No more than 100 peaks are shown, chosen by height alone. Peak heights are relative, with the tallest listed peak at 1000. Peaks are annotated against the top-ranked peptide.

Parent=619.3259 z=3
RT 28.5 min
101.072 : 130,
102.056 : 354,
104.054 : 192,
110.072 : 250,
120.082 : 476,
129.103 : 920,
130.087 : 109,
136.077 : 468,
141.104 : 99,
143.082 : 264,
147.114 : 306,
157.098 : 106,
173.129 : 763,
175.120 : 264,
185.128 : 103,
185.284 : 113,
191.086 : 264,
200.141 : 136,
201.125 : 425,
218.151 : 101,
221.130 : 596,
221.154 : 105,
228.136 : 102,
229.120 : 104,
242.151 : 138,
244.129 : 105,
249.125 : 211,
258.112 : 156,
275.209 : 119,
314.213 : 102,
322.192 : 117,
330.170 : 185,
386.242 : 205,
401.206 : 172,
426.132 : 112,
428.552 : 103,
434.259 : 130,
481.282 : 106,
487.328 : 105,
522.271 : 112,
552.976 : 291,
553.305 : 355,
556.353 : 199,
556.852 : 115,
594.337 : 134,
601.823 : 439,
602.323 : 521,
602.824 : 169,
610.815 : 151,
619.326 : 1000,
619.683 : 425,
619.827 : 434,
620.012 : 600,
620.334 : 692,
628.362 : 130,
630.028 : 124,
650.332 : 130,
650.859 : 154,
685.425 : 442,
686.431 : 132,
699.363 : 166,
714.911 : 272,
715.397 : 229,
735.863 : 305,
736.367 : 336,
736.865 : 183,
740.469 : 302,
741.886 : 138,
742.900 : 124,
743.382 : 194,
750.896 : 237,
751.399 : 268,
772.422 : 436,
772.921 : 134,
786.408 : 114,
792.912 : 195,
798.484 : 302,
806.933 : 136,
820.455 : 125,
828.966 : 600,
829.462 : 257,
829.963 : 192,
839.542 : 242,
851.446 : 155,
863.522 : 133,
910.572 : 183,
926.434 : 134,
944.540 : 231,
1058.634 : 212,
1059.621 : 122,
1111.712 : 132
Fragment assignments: E immonium = 102.056, F immonium = 120.082, y(1)-H2O = 129.103, y(1)-NH3 = 130.087, Y immonium = 136.077, y(1) = 147.114, a(2) = 221.130, b(2) = 249.125, y(2) = 275.209, y(8)++ = 481.282, precursor+++ = 619.326, y(6) = 685.425, y(6) 13C = 686.431, y(8)-NH3 = 944.540, y(9) = 1058.634
Best match: TFYGVDDPYLPEAIKK
Estimated confidence: 90%
Also possible: none close
Modifications: none
Formula: C88H130N18O26
Theoretical neutral mass: 1854.9404 Da
Precursor mass error: +8.3 ppm
Matched intensity: 25%
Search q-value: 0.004
Protein match: Hdr-like menaquinol oxidoreductase iron-sulfur subunit 1 (DEACI_0675, A0A8S0XAK9)
Neutral mass: 1854.956 Da

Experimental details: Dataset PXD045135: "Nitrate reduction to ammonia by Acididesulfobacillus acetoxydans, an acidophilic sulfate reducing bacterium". This sample is of Acididesulfobacillus acetoxydans origin. Experimental condition: strain: DSM 29876; material: cells; medium: anoxic basal medium with glycerol and yeast extract; time: mid-exponential phase; treatment: sulfate as electron acceptor (20 mM sulfate). The digesting enzyme was trypsin. MS/MS on Orbitrap Exploris 480, fragmentation by HCD.